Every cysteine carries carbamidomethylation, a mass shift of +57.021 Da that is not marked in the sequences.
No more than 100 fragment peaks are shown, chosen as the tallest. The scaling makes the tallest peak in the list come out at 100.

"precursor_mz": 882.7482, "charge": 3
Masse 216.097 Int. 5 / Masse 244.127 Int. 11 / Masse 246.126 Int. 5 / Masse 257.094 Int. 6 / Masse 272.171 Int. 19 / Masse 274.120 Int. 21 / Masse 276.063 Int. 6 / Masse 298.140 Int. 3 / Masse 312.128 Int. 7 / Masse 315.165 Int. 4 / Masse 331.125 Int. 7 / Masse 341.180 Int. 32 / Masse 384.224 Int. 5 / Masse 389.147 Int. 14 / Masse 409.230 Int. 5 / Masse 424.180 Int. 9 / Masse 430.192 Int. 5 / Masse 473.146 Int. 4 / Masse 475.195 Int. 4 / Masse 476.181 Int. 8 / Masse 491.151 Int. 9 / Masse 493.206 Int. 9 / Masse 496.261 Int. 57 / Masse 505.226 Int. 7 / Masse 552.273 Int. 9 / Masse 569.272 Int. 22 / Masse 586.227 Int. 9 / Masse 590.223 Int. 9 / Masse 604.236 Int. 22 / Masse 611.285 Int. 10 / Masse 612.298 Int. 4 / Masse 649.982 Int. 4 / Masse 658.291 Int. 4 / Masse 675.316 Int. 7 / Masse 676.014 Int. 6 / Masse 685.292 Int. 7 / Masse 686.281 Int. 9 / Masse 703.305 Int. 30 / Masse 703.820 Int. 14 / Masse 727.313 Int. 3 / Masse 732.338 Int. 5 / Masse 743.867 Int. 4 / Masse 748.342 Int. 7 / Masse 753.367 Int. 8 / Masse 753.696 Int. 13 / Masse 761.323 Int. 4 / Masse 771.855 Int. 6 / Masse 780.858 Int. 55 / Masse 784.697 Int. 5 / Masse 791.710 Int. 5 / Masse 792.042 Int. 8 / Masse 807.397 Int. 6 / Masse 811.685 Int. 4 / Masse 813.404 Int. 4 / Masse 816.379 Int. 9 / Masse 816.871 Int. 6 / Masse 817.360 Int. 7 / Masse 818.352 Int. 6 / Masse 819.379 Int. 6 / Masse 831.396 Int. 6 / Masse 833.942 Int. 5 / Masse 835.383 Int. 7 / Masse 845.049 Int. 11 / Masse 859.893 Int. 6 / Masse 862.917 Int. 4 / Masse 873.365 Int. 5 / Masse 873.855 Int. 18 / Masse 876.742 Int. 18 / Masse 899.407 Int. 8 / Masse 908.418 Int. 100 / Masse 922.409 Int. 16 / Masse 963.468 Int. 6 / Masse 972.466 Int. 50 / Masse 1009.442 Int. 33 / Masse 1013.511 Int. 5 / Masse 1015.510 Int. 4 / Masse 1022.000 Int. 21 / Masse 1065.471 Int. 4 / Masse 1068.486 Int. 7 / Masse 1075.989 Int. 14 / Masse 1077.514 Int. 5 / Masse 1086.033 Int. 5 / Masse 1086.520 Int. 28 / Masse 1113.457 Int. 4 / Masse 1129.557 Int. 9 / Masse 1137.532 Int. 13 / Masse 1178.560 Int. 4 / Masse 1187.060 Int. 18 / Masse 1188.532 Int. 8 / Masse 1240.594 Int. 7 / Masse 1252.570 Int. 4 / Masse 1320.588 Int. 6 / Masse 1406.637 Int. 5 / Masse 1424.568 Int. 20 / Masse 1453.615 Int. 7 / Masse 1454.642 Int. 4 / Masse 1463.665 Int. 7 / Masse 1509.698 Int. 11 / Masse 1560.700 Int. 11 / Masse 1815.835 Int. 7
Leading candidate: LCDSQVKPSAPGPGDKSSSHDSHPR, 99%
PTMs: only the fixed ones | Formula: C108H172N36O40S | Calculated mass: 2645.2252 Da | Intensity explained: 81% | Cleavages seen: 22 of 24
Assignments: {"908.418": "y(18) 2+", "496.261": "y(4)", "780.858": "y(15) 2+", "972.466": "y(19) 2+", "1009.442": "y(9)", "703.305": "b(6)", "1086.520": "b(10)", "569.272": "y(10) 2+", "604.236": "b(5)", "274.120": "b(2)", "1022.000": "y(20) 2+", "272.171": "y(2)", "1187.060": "y(23) 2+", "876.742": "precursor-H2O 3+", "922.409": "y(8)", "703.820": "y(13) 2+", "1075.989": "b(21) 2+", "389.147": "b(3)", "1137.532": "y(10)", "753.696": "y(22) 3+ isotope", "1509.698": "b(15)", "845.049": "y(24) 3+", "1560.700": "y(15)", "244.127": "int. DK", "611.285": "y(5)", "491.151": "int. CDSQ", "686.281": "b(6)-NH3", "586.227": "b(5)-H2O", "552.273": "int. PGPGDK", "424.180": "int. PGPGD", "816.379": "y(16) 2+", "1129.557": "y(22) 2+", "792.042": "y(23) 3+ isotope", "899.407": "y(18)-H2O 2+", "753.367": "y(22) 3+", "476.181": "b(4)", "817.360": "y(7)-H2O", "835.383": "y(7)", "505.226": "y(9) 2+", "312.128": "int. SSH", "685.292": "b(6)-H2O", "748.342": "y(6)", "675.316": "a(6)", "1463.665": "y(14)", "1815.835": "y(18)", "331.125": "int. DSQ", "1240.594": "b(12)", "276.063": "int. CD", "816.871": "y(16) 2+ isotope", "831.396": "b(7)", "771.855": "y(15)-H2O 2+", "859.893": "y(17) 2+", "818.352": "y(7)-NH3", "963.468": "y(19)-H2O 2+", "246.126": "a(2)", "409.230": "y(3)", "791.710": "y(23) 3+", "384.224": "int. KPSA", "732.338": "y(14) 2+", "216.097": "int. SQ", "1077.514": "y(21)-NH3 2+", "430.192": "int. DSQV", "1406.637": "y(13)", "1086.033": "y(21) 2+", "315.165": "int. SQV", "1178.560": "y(23)-NH3 2+", "862.917": "b(17) 2+", "1252.570": "y(11)", "612.298": "b(12)-NH3 2+"}

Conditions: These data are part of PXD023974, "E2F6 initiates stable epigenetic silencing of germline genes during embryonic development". In terms of species, the sample is from Mus musculus. Sample conditions: strain: E14TG2a embryonic stem cells; material: nuclear extract; genotype: 3xHA-E2F6 expressing; treatment: anti-HA immunoprecipitation. The instrument was Q Exactive Plus.